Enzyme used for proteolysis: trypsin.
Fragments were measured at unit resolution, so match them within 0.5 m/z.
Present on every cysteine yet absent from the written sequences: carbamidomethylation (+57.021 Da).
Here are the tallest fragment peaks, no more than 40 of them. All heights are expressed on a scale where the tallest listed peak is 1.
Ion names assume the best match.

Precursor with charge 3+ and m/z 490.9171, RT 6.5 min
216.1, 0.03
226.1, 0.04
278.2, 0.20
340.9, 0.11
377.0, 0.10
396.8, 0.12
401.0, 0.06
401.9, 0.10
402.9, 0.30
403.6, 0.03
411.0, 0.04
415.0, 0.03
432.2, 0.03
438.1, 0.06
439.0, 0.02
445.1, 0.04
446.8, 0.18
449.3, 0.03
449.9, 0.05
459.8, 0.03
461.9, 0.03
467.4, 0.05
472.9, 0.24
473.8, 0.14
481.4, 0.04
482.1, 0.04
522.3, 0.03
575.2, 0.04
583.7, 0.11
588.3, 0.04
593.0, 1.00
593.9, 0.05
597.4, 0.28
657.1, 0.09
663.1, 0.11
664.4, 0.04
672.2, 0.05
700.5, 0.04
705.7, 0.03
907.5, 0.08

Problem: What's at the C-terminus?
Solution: The residue is lysine (K).

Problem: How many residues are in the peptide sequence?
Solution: Length: 13 residues.

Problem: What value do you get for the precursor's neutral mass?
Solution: Result 1469.729 Da; calc: (m/z − 1.00728) × 3.

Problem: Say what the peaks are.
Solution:
* 278.2 = y2
* 396.8 = y6²⁺
* 593.0 = y10²⁺
* 657.1 = y11²⁺
* 700.5 = y12²⁺
* 597.4 = b11²⁺
* 663.1 = b12²⁺
* 583.7 = y10-H2O²⁺

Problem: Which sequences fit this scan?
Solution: ASKPGTHEKQEMK
Estimated probability: 99%